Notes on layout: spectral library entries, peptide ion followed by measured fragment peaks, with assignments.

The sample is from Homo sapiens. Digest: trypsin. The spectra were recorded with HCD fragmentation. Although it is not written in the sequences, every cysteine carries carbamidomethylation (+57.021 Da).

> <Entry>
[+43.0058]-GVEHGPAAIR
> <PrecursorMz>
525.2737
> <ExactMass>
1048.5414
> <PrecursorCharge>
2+
#                 mass/charge       norm. int. [%]    Annotation
=======================================================================
1                 120.081           22
2                 129.102           18
3                 130.086           11
4                 136.076           16
5                 147.113           11
6                 155.081           5                 int(GP)
7                 157.097           5
8                 158.092           6                 y1-NH3
9                 158.117           12
10                172.108           4                 a2
11                173.128           4
12                175.119           37                y1
13                188.127           7
14                195.088           9                 int(HG)
15                199.181           6
16                200.103           13                b2
17                200.139           4
18                201.122           6
19                215.082           14
20                215.138           8
21                219.149           11
22                221.104           7
23                246.156           28
24                249.098           9                 int(EH-H2O)
25                267.108           8                 int(EH)
26                271.175           4                 y2-NH3
27                288.202           5                 y2
28                294.181           11
29                305.127           4
30                361.210           37                y7 2+
31                375.246           4
32                408.211           5
33                416.725           9                 y8-H2O 2+
34                423.198           8                 int(VEHG)
35                425.729           9                 y8 2+
36                438.207           5                 a4
37                451.232           4
38                466.202           10                b4
39                480.216           4
40                490.243           5
41                503.775           26
42                508.255           54
43                516.770           36
44                527.330           37                y5
45                562.294           5
46                563.304           5
47                567.322           4                 y6-NH3
48                573.333           4
49                584.351           100               y6
50                651.346           4
51                674.361           8
52                675.391           7
53                721.409           43                y7
54                748.327           5
55                762.345           4                 b8
56                774.339           5
57                776.434           9
58                780.390           4
59                787.396           4
60                803.400           18
61                804.419           25
62                825.348           10
63                850.452           14                y8
64                893.474           8
END
Match confidence: 99%

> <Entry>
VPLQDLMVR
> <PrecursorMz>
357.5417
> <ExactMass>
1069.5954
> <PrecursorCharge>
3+
#                 mass/charge       norm. int. [%]    Annotation
=======================================================================
1                 127.087           2
2                 142.099           1
3                 155.083           4
4                 158.092           2                 y1-NH3
5                 169.134           4                 a2
6                 175.120           21                y1
7                 179.118           2                 b2-H2O
8                 183.151           6                 int(PL-CO)
9                 197.130           7                 b2
10                201.125           2
11                203.121           7                 y3 2+
12                205.643           3
13                211.145           4                 int(PL)
14                219.641           2
15                228.173           1
16                231.117           3                 int(MV)
17                240.172           1
18                242.152           1                 int(LQ)
19                244.095           2                 int(QD)
20                257.162           4                 y2-NH3
21                268.167           2
22                274.189           57                y2
23                277.155           2
24                292.204           2                 b3-H2O
25                302.181           2
26                310.215           6                 b3
27                310.694           2
28                327.241           4
29                333.190           4
30                339.205           8                 int(PLQ)
31                370.193           2
32                388.203           3                 y3-NH3
33                405.231           100               y3
34                407.230           7
35                421.249           1                 b4-NH3
36                437.206           3
37                438.274           9                 b4
38                446.275           7
39                454.233           23                int(PLQD)
40                486.273           2                 y8 2+
41                518.317           6                 y4
42                520.316           1
43                525.307           1                 a5
44                536.278           4                 b5-NH3
45                539.323           1
46                553.302           69                b5
47                559.359           4
48                567.315           4                 int(PLQDL)
49                621.369           1
50                633.344           6                 y5
51                638.393           6                 a6
52                648.379           1                 b6-H2O
53                649.368           2
54                666.387           9                 b6
55                691.417           2
56                761.402           3                 y6
57                874.486           1                 y7
END
Match confidence: 99%

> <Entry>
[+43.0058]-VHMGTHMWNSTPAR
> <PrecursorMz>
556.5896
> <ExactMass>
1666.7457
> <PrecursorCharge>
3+
#                 mass/charge       norm. int. [%]    Annotation
=======================================================================
1                 120.081           6
2                 129.102           12
3                 130.086           6
4                 138.055           6
5                 147.112           10
6                 159.091           26                immonium W
7                 166.060           7
8                 171.150           6
9                 175.118           23                y1
10                185.091           6
11                187.071           5
12                209.139           5
13                224.164           7
14                237.134           20
15                244.164           7
16                251.067           6
17                269.105           7                 int(HM)
18                280.139           34                b2
19                282.620           6
20                317.179           5
21                325.148           6
22                326.180           10                y3-NH3
23                327.262           19
24                328.246           34
25                332.151           11
26                339.658           19
27                343.206           26                y3
28                345.273           6
29                346.259           52
30                353.660           36                b6 2+
31                399.182           7
32                427.175           9                 int(HMGT)
33                444.252           8                 y4
34                468.196           5                 b4
35                498.202           6
36                499.202           7
37                503.890           7
38                504.217           7
39                509.229           26                y13 3+
40                531.290           49                y5
41                534.791           6
42                536.240           7
43                539.368           7
44                542.915           6
45                550.257           8                 y9 2+
46                551.240           19                b5-H2O
47                558.283           93
48                564.234           6
49                569.243           9                 b5
50                607.857           8
51                629.292           26                y11 2+
52                638.324           9
53                645.331           99                y6
54                656.865           11
55                664.369           7
56                672.879           11
57                686.800           7
58                687.310           18
59                694.811           42                y12 2+
60                706.304           8                 b6
61                725.398           8
62                831.410           100               y7
63                861.912           6
64                962.449           53                y8
END
Match confidence: 99%